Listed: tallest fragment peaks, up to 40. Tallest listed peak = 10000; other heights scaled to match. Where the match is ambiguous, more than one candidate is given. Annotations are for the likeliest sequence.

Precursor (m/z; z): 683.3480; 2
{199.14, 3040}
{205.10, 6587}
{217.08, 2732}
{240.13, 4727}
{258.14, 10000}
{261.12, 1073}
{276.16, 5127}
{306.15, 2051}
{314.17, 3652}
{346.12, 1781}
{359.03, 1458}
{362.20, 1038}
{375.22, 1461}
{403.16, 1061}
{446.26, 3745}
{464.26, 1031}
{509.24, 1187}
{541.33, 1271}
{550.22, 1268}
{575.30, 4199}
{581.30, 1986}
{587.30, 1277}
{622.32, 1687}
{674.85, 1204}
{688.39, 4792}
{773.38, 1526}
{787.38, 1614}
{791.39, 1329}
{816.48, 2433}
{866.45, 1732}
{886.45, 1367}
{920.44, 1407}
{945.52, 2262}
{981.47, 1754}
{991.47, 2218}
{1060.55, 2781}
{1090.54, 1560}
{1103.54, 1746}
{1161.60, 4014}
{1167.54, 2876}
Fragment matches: 276.16 [y2] | 375.22 [y3] | 446.26 [y4] | 575.30 [y5] | 688.39 [y6] | 816.48 [y7] | 945.52 [y8] | 1060.55 [y9] | 1161.60 [y10] | 581.30 [y10++] | 205.10 [b2] | 306.15 [b3] | 550.22 [b5] | 791.39 [b7] | 920.44 [b8] | 991.47 [b9] | 1090.54 [b10] | 258.14 [y2-H2O] | 464.26 [y8-H2O++] | 403.16 [b4-H2O] | 773.38 [b7-H2O] | 217.08 [int(TD)] | 346.12 [int(TDE)]
Best match: GFTDEKIEAVEK
Certainty: secure
Mods: none
Elemental formula: C60H96N14O22
Error: -0.7 ppm
Backbone bonds with an ion: 9 of 11
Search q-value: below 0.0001
Protein: Vitamin B12-dependent ribonucleotide reductase (CT0578, Q8KEV4)
Species: Chlorobaculum tepidum
Looks chimeric with: VVDADGSVLM[Oxidation]SQK (2+), giving 199.14 [b2] | 314.17 [b3] | 362.20 [y3] | 509.24 [y4] | 622.32 [y5]

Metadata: The sample derives from Chlorobaculum tepidum TLS. Conditions of this sample: material: whole cell lysate; time: 40 hours post incubation. The sample was digested using trypsin. The data were collected using HCD fragmentation.